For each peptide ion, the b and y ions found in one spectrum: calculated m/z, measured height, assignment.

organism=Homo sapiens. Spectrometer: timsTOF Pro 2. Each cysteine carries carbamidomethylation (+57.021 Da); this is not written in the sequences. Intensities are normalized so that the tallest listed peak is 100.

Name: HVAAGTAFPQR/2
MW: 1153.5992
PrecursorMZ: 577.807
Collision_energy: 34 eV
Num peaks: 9
237.13 72 b2
379.21 81 b4
400.23 100 y3
547.30 95 y4
618.34 33 y5
776.40 26 y7
847.44 9 y8
918.48 100 y9
1017.55 33 y10

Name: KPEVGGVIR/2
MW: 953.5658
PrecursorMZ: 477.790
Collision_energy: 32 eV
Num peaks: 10
355.20 63 b3
387.27 77 y3
454.27 44 b4
501.31 54 y5
511.29 36 b5
568.31 63 b6
600.38 100 y6
667.38 11 b7
729.43 95 y7
826.48 86 y8

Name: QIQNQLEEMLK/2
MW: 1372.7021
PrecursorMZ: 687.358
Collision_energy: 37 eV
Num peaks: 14
260.20 9 y2
391.24 86 y3
484.25 50 b4
520.28 60 y4
612.31 19 b5
649.32 100 y5
725.39 53 b6
762.41 50 y6
854.44 40 b7
890.47 55 y7
983.48 18 b8
1004.51 61 y8
1114.52 36 b9
1132.57 52 y9

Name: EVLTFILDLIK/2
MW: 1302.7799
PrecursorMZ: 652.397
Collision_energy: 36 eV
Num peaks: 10
342.20 100 b3
488.31 68 y4
590.32 74 b5
601.39 54 y5
703.40 49 b6
714.48 46 y6
816.49 60 b7
861.54 68 y7
962.59 61 y8
1075.68 62 y9

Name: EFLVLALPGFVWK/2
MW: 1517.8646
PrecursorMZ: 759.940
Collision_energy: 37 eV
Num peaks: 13
277.12 100 b2
333.19 20 y2
390.20 71 b3
432.26 54 y3
489.27 38 b4
602.35 53 b5
673.39 47 b6
733.40 70 y6
846.49 33 y7
917.52 56 y8
1030.61 52 y9
1129.68 30 y10
1242.76 22 y11

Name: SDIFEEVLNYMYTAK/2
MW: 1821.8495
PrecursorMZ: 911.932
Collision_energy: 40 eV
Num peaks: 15
316.15 100 b3
319.20 69 y3
463.22 76 b4
482.26 53 y4
592.26 51 b5
613.30 51 y5
721.30 61 b6
776.36 89 y6
820.37 25 b7
890.41 46 y7
933.46 35 b8
1003.49 71 y8
1102.56 19 y9
1210.56 36 b10
1231.60 23 y10

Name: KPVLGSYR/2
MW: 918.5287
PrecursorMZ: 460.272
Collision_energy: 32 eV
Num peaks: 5
338.18 38 y2
482.24 32 y4
595.32 43 y5
694.39 68 y6
791.44 100 y7

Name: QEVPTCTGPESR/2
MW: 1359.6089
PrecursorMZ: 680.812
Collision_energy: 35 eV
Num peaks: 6
545.27 68 y5
646.32 52 y6
806.35 56 y7
907.39 33 y8
970.43 9 b9
1004.45 100 y9

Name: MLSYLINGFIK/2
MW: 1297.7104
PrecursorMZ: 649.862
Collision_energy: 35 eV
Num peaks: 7
245.13 35 b2
578.33 50 y5
691.41 100 y6
804.50 66 y7
967.56 14 y8
1054.59 33 y9
1167.68 23 y10

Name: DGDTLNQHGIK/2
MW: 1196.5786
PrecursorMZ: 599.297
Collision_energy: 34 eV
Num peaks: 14
260.20 50 y2
288.08 69 b3
317.22 30 y3
389.13 47 b4
454.28 36 y4
582.34 62 y5
616.26 54 b6
696.38 90 y6
744.32 43 b7
809.46 100 y7
881.37 9 b8
910.51 33 y8
938.40 13 b9
1025.54 31 y9

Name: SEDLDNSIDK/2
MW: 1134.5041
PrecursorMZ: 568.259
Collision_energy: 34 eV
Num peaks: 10
262.14 69 y2
332.11 91 b3
375.22 75 y3
462.26 100 y4
560.22 97 b5
576.30 47 y5
691.33 75 y6
804.41 85 y7
919.44 50 y8
1048.48 38 y9